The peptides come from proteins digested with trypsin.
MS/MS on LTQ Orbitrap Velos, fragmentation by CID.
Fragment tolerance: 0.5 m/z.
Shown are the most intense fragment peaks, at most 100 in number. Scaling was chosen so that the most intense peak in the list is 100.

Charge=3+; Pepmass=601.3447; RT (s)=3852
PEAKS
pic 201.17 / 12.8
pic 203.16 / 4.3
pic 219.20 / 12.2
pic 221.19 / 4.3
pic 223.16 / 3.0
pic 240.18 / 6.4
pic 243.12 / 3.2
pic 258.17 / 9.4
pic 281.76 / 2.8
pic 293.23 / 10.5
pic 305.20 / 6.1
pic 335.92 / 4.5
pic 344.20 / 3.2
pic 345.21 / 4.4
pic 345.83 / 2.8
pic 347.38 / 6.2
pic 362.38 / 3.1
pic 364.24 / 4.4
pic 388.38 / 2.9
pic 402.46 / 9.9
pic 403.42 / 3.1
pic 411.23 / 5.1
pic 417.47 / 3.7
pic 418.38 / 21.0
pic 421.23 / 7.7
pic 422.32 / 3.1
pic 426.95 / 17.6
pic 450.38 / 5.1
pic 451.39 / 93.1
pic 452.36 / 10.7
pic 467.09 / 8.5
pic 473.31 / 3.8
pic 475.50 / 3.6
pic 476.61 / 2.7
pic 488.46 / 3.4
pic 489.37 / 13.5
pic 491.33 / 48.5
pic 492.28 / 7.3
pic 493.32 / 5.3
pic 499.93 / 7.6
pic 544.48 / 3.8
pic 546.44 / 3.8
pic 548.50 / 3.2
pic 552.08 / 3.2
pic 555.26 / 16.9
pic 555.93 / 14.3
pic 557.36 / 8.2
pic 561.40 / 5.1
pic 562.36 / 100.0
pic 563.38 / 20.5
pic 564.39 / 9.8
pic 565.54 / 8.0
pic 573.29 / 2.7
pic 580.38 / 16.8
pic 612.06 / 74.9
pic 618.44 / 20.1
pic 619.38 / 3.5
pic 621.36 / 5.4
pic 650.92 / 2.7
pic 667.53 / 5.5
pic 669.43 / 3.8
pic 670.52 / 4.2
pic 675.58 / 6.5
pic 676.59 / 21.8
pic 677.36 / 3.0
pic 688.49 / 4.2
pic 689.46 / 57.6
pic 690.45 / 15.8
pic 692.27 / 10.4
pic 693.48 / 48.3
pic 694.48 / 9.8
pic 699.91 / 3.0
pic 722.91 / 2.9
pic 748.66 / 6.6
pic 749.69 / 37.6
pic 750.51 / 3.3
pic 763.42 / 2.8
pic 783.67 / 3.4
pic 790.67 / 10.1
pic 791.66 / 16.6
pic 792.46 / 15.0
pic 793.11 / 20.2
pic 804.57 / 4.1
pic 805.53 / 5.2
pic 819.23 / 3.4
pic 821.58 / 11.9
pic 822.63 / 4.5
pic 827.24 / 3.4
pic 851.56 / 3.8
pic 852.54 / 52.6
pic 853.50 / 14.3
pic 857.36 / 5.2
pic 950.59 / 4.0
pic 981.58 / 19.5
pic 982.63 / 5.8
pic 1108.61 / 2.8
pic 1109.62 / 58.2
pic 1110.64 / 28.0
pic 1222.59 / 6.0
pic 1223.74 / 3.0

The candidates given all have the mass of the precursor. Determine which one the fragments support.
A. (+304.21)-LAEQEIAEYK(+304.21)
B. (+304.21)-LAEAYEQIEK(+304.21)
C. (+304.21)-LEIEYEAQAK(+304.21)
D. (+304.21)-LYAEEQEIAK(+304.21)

The peptide is (+304.21)-LAEAYEQIEK(+304.21) (B). Count of matched b and y ions: 4 for A, 17 for B, 2 for C and 2 for D.

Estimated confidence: firm
Interpreted peaks:
b(1)	418.38
b(5)²⁺	426.95
y(1)	451.39
y(1) M+1	452.36
b(2)	489.37
b(6)²⁺	491.33
b(7)²⁺	555.26
y(6)²⁺	557.36
y(2)-H2O	562.36
y(2)	580.38
b(8)²⁺	612.06
b(3)	618.44
b(3) M+1	619.38
b(9)²⁺	676.59
b(4)	689.46
b(4) M+1	690.45
y(3)	693.48
y(3) M+1	694.48
y(4)-NH3	804.57
y(4)	821.58
y(4) M+1	822.63
b(5)	852.54
b(5) M+1	853.50
y(5)	950.59
b(6)	981.58
b(6) M+1	982.63
b(7)	1109.62
b(7) M+1	1110.64